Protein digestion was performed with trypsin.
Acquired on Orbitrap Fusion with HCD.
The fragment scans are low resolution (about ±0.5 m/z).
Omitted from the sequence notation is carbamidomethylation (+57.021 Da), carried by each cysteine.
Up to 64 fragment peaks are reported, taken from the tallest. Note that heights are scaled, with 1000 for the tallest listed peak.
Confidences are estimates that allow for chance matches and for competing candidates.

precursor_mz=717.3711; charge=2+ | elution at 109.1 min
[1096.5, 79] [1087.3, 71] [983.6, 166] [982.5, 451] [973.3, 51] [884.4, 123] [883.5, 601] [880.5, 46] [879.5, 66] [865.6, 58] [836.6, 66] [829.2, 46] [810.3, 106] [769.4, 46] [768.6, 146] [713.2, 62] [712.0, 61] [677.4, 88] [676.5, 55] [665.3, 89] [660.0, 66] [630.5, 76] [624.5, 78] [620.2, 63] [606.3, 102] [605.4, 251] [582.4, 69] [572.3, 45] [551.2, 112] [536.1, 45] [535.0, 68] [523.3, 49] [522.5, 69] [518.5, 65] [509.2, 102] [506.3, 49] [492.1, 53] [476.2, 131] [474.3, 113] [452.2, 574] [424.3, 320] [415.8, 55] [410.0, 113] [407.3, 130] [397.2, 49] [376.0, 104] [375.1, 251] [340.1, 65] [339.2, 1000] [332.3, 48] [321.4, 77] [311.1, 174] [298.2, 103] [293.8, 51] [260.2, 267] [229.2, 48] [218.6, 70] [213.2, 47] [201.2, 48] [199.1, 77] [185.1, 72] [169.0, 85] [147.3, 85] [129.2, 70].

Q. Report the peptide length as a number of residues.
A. 12 residues.

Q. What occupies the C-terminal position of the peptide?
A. K, lysine.

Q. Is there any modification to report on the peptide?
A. Yes (cyclisation to pyroglutamate on the N-terminus).

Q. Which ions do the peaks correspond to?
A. 129.2: y1-18 | 147.3: y1 | 260.2: y2 | 311.1: a3 | 321.4: b3-18 | 339.2: b3 | 375.1: y3 | 424.3: a4 | 452.2: b4 | 474.3: y4 | 551.2: b5 | 605.4: y5 | 606.3: y5 13C | 768.6: y6 | 883.5: y7 | 884.4: y7 13C | 982.5: y8 | 983.6: y8 13C

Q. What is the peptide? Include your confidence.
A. (-17.03)-QNLLVDYMVDLK - 0.99

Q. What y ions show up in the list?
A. y1, y2, y3, y4, y5, y6, y7 and y8.

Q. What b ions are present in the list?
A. b3, b4 and b5.